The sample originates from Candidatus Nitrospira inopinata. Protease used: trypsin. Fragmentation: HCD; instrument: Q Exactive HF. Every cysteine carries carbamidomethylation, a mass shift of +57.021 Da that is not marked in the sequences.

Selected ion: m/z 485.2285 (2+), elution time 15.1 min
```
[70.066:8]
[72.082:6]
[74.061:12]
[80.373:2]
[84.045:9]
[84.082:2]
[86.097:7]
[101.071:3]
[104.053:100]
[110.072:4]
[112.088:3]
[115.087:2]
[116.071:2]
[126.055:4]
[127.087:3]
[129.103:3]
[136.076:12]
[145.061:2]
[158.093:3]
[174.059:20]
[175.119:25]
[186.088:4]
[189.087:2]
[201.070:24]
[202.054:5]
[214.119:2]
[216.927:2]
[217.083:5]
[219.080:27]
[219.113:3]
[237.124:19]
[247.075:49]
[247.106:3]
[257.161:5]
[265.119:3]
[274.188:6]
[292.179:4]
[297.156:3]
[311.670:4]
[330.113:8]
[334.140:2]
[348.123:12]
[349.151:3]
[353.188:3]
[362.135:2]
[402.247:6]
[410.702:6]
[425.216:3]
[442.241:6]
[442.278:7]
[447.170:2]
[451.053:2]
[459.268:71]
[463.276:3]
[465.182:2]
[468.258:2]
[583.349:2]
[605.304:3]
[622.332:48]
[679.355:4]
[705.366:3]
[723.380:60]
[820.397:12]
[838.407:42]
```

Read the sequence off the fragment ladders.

The precursor ion (m/z 485.2285, charge 2+) has a neutral mass of 968.442 Da.

y-ion ladder, read starting at the C-terminus, from H2O plus a proton (19.018):
y1 175.119: +156.101 = R
y2 274.188: +99.069 = V
y3 402.247: +128.059 = Q
y4 459.268: +57.021 = G
y5 622.332: +163.064 = Y
y6 723.380: +101.048 = T
y7 838.407: +115.027 = D
MH+ exceeds the last y ion by 131.04, corresponding to M

b series | from N-terminus | start H+ (1.007):
b2 247.075: +246.068 = perhaps D + M (order unknown)
b3 348.123: +101.048 = T

The peptide in the match is MDTYGQVR, at 968.439 Da by calculation.

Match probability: 99%
Assigned peaks:
175.119: y1
274.188: y2
402.247: y3
459.268: y4
622.332: y5
311.670: y5 2+
723.380: y6
838.407: y7
247.075: b2
348.123: b3
158.093: y1-NH3
257.161: y2-NH3
442.241: y4-NH3
605.304: y5-NH3
705.366: y6-H2O
353.188: y6-H2O 2+
820.397: y7-H2O
410.702: y7-H2O 2+
330.113: b3-H2O
219.080: a2
186.088: int. GQ
189.087: int. DT-CO
217.083: int. DT
237.124: int. TY-CO
247.106: int. TY-H2O
265.119: int. TY
349.151: int. YGQ
72.082: immonium V
74.061: immonium T
84.045: immonium Q-NH3
101.071: immonium Q
104.053: immonium M
112.088: immonium R-NH3
136.076: immonium Y